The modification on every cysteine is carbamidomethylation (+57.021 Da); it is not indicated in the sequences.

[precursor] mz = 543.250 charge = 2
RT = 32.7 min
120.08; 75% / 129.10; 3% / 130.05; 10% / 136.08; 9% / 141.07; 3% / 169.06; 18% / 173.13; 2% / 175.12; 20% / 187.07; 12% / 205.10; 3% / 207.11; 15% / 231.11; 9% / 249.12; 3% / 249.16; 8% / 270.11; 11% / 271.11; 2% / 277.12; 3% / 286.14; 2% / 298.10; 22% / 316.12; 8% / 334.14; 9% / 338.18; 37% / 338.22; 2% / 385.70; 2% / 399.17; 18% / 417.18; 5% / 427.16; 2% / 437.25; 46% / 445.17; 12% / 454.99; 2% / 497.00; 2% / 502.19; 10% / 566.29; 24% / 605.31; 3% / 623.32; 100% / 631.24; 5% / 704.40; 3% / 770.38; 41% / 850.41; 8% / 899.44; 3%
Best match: EGEFGEVYR
Assignment confidence: 99%
PTMs: none
Molecular formula: C48H68N12O17
Organism: Homo sapiens
Peaks accounted for: 175.12 (y1), 338.18 (y2), 437.25 (y3), 566.29 (y4), 623.32 (y5), 770.38 (y6), 385.70 (y6++), 899.44 (y7), 187.07 (b2), 316.12 (b3), 605.31 (y5-H2O), 169.06 (b2-H2O), 298.10 (b3-H2O), 445.17 (b4-H2O), 502.19 (b5-H2O), 631.24 (b6-H2O), 205.10 (int FG), 249.12 (int EF-CO), 277.12 (int EF), 286.14 (int GEV), 334.14 (int GEF), 120.08 (immonium F), 136.08 (immonium Y)

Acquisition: Organism(s): Homo sapiens. Precursor fragmentation: HCD.